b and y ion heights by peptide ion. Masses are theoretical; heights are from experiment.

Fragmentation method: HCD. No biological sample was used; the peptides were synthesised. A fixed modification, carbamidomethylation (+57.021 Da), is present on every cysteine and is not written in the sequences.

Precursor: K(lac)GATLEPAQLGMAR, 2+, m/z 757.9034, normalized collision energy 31
175.119 27 y1
246.156 5 y2
258.145 19 b2
329.182 30 b3
377.197 2 y3
385.208 2 b7^2
430.230 6 b4
434.218 11 y4
541.298 1 b10^2
543.314 4 b5
547.302 5 y5
672.356 5 b6
675.361 4 y6
746.398 3 y7
769.409 1 b7
843.451 100 y8
972.493 35 y9
1081.589 1 b10
1085.577 18 y10
1186.625 12 y11
1257.662 4 y12
1314.683 7 y13

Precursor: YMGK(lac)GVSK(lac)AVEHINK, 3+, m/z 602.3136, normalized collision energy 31
147.113 100 y1
256.153 7 y4^2
261.156 85 y2
295.111 34 b2
352.133 2 b3
370.208 8 y6^2
374.240 65 y3
405.727 2 y7^2
511.299 18 y4
533.766 6 b9^2
549.301 19 y9^2
552.249 1 b4
598.835 2 y10^2
627.346 46 y11^2
640.341 15 y5
708.339 6 b6
739.410 42 y6
755.915 52 y13^2
795.371 2 b7
810.447 33 y7
821.435 18 y14^2
995.487 3 b8
1010.563 5 y8
1066.524 2 b9
1097.595 21 y9
1165.592 4 b10
1196.663 3 y10
1253.685 19 y11

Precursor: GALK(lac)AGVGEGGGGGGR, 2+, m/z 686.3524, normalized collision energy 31
129.066 3 b2
175.119 7 y1
232.140 1 y2
242.150 18 b3
289.162 2 y3
346.183 2 y4
403.205 5 y5
442.266 15 b4
460.226 5 y6
465.723 1 y12^2
513.303 12 b5
517.248 25 y7
565.781 7 y13^2
570.325 5 b6
570.786 1 b14^2
622.323 5 y14^2
646.290 8 y8
657.842 1 y15^2
669.393 7 b7
703.312 83 y9
726.414 1 b8
802.380 14 y10
855.457 1 b9
859.402 79 y11
930.439 100 y12
969.500 1 b11
1026.521 1 b12
1130.555 17 y13
1243.639 1 y14

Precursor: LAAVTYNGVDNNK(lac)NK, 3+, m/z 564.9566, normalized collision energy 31
131.081 1 y2^2
147.113 25 y1
185.128 91 b2
256.166 40 b3
261.156 24 y2
345.182 1 y5^2
355.234 13 b4
402.696 2 y6^2
452.230 1 y7^2
456.282 12 b5
461.272 19 y3
480.741 1 y8^2
537.762 1 y9^2
575.315 15 y4
619.294 2 y10^2
619.345 7 b6
689.358 32 y5
733.388 2 b7
754.871 1 y13^2
773.878 1 b14^2
790.409 13 b8
804.385 100 y6
903.453 7 y7
960.474 25 y8
1004.505 1 b10
1074.517 5 y9
1237.581 5 y10
1338.628 1 y11

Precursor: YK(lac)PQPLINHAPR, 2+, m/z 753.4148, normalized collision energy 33
175.119 46 y1
272.172 8 y2
364.187 20 b2
459.269 15 y8^2
571.825 12 y10^2
917.532 62 y8
1142.643 100 y10

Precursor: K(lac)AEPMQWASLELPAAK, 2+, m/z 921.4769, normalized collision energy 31
147.113 11 y1
218.150 15 y2
272.160 65 b2
289.187 6 y3
386.240 95 y4
401.203 100 b3
414.745 1 y8^2
498.256 4 b4
499.324 24 y5
551.255 2 b9^2
607.332 1 y11^2
628.366 12 y6
629.296 3 b5
672.319 1 b11^2
721.379 9 y13^2
741.451 8 y7
757.355 5 b6
777.387 1 b13^2
785.900 1 y14^2
828.483 24 y8
848.424 1 b15^2
899.520 25 y9
943.434 12 b7
1014.471 2 b8
1085.599 20 y10
1213.658 10 y11
1343.630 1 b11
1344.698 3 y12
1441.751 25 y13
1456.714 1 b12
1553.767 1 b13
1570.793 3 y14